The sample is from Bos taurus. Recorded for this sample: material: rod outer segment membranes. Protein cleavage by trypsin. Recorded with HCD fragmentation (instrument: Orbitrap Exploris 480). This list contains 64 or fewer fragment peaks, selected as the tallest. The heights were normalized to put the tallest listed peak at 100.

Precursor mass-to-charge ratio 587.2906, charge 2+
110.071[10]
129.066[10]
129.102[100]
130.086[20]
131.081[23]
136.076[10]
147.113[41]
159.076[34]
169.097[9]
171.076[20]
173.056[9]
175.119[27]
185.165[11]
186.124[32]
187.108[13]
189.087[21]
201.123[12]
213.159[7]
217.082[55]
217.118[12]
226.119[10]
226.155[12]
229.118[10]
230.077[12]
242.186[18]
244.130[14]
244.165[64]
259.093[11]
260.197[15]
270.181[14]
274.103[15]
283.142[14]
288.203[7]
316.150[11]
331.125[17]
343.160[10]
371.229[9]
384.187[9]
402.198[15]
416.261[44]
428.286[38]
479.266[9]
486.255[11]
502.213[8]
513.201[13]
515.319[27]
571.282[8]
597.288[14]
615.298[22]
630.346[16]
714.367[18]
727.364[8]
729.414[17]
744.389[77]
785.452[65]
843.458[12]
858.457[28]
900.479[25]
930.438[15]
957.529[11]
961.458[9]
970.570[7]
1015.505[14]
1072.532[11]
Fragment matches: 129.102 = y1-H2O | 130.086 = y1-NH3 | 131.081 = a2 | 147.113 = y1 | 159.076 = b2 | 230.077 = int GDG | 242.186 = y2-H2O | 260.197 = y2 | 274.103 = b3 | 331.125 = b4 | 428.286 = y4 | 515.319 = y5 | 630.346 = y6 | 727.364 = y7-NH3 | 744.389 = y7 | 843.458 = y8 | 900.479 = y9 | 1015.505 = y10 | 1072.532 = y11
Sequences that fit:
1. TGDGVNDSPALK	near certain
Mods: none
Elemental formula: C48H80N14O20
Monoisotopic mass: 1172.5673 Da
Precursor neutral mass: 1172.567 Da
Specificity: one end was not made by the enzyme